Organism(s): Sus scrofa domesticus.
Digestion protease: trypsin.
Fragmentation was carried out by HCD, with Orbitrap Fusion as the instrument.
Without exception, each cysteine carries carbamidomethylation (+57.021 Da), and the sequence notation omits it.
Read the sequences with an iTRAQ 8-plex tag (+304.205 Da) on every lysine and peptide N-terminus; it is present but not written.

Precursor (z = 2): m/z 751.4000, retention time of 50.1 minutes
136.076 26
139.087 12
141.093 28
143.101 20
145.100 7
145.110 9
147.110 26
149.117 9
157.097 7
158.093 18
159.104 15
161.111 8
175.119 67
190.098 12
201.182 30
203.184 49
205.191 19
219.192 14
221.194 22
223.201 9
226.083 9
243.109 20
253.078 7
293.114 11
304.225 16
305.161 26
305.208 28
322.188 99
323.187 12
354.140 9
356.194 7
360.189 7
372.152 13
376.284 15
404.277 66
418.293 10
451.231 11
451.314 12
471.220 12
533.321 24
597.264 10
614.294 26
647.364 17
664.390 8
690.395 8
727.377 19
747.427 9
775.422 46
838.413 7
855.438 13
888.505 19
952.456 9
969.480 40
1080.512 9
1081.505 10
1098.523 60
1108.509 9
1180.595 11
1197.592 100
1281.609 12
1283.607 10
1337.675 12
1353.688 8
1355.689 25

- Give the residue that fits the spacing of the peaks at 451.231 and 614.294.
  The interval measures 163.063 and matches tyrosine (Y), residue mass 163.063.

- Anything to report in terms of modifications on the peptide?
  No modification to report.

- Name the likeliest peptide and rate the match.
  1) VENQIYEFR [99%]

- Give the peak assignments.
  175.119 is y(1), 322.188 is y(2), 451.231 is y(3), 614.294 is y(4), 727.377 is y(5), 855.438 is y(6), 969.480 is y(7), 1098.523 is y(8), 404.277 is b(1), 533.321 is b(2), 647.364 is b(3), 775.422 is b(4), 888.505 is b(5), 158.093 is y(1)-NH3, 305.161 is y(2)-NH3, 597.264 is y(4)-NH3, 838.413 is y(6)-NH3, 952.456 is y(7)-NH3, 1080.512 is y(8)-H2O, 1081.505 is y(8)-NH3, 376.284 is a(1), 747.427 is a(4), 243.109 is int. NQ, 293.114 is int. YE, 354.140 is int. ENQ-H2O, 356.194 is int. NQI, 372.152 is int. ENQ, 136.076 is immonium Y

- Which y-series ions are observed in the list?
  y1, y2, y3, y4, y5, y6, y7 and y8.

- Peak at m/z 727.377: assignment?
  m/z 727.377 is due to y(5), that is, the last 5 residues (IYEFR), charge 1+.

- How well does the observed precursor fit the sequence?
  The calculated m/z equals 751.4013; accordingly, the error equals -1.7 ppm.